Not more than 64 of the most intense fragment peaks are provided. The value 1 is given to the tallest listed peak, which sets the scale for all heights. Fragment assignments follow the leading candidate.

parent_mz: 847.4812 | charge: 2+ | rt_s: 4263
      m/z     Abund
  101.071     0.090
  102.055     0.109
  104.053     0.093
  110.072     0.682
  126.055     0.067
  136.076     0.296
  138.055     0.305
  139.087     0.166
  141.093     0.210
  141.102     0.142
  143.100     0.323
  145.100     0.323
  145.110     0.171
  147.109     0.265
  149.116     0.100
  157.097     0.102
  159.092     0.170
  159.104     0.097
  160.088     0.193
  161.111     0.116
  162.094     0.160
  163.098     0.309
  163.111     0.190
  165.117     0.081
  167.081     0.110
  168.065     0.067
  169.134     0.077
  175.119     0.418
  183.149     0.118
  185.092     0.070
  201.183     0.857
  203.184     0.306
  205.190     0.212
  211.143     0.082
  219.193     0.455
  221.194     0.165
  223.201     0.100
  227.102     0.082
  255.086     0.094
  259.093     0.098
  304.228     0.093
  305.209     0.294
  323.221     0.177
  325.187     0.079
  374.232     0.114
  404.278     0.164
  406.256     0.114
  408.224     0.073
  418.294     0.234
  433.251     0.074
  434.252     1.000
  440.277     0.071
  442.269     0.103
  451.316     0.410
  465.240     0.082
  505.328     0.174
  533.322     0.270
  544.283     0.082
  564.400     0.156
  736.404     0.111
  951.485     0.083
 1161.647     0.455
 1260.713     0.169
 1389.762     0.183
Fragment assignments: 102.055 is imm. E, 104.053 is imm. M, 175.119 is y1, 325.187 is int(PLN), 406.256 is a1, 434.252 is b1, 505.328 is a2, 533.322 is b2, 736.404 is y6, 1161.647 is y10, 1260.713 is y11
Peptide: [+304.2054]-EVPLNTIIFMGR (90%)
Chemical formula: C70[13C]7H128N19[15N]O20S; Theoretical neutral mass: 1692.9540 Da; Error: -3.6 ppm; Bond coverage: 4 of 11; Protein: Antithrombin-III (SERPINC1, P01008); Protein positions: 446-457; Protein's organism: Homo sapiens; Neutral mass: 1692.948 Da

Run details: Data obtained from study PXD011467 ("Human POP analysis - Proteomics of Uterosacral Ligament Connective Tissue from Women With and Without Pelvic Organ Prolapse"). The sample comes from Homo sapiens. Experimental condition: material: uterosacral ligament connective tissue. Protein digestion was performed with trypsin. The instrument was Q Exactive.